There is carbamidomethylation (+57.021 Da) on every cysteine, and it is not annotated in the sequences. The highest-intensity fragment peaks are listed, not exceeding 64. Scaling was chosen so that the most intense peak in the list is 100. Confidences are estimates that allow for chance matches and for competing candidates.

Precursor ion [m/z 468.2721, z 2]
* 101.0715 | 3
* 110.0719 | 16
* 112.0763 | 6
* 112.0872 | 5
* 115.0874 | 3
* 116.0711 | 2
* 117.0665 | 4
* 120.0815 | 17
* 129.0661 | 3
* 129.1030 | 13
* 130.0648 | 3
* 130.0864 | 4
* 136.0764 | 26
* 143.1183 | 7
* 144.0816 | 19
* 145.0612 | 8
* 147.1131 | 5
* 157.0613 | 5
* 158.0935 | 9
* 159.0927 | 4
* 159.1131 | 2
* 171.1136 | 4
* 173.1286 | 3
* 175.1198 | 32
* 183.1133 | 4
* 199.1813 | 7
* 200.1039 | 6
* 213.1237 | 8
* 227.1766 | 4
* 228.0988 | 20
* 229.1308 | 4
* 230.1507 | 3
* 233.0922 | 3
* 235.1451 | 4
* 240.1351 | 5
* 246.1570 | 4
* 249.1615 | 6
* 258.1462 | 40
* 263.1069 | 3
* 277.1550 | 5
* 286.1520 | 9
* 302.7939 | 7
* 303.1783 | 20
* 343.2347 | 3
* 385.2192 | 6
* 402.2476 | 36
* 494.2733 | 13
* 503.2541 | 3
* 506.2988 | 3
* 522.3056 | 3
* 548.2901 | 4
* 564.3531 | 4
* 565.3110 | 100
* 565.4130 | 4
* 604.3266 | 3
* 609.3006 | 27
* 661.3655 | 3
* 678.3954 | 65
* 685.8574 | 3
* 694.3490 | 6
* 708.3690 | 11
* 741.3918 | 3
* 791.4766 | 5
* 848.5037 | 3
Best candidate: SGLLYVGAR
Est. probability: 99%
Theoretical neutral mass: 934.5236 Da | Mass error: +6.4 ppm | Intensity explained: 64% | Bond coverage: 8 of 8 | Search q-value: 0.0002 | Residues whose order the peaks leave open: none
Annotation:
internal-GA-CO	101.0715
imm(R-NH3)	112.0872
a2	117.0665
internal-GA	129.0661
imm(Y)	136.0764
internal-GL-CO	143.1183
b2	145.0612
y1-NH3	158.0935
internal-GL	171.1136
y1	175.1198
internal-LL-CO	199.1813
internal-LL	227.1766
y2-NH3	229.1308
a3	230.1507
b3-H2O	240.1351
y2	246.1570
internal-LY-CO	249.1615
b3	258.1462
internal-LY	277.1550
y3-NH3	286.1520
y3	303.1783
y4-NH3	385.2192
y4	402.2476
y5-NH3	548.2901
y5	565.3110
y6-NH3	661.3655
y6	678.3954
y7	791.4766
y8	848.5037

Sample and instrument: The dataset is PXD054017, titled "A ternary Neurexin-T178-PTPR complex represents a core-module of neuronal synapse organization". The study's record names Mus musculus and Rattus norvegicus. Digestion enzyme: trypsin. Note that fragmentation was by HCD.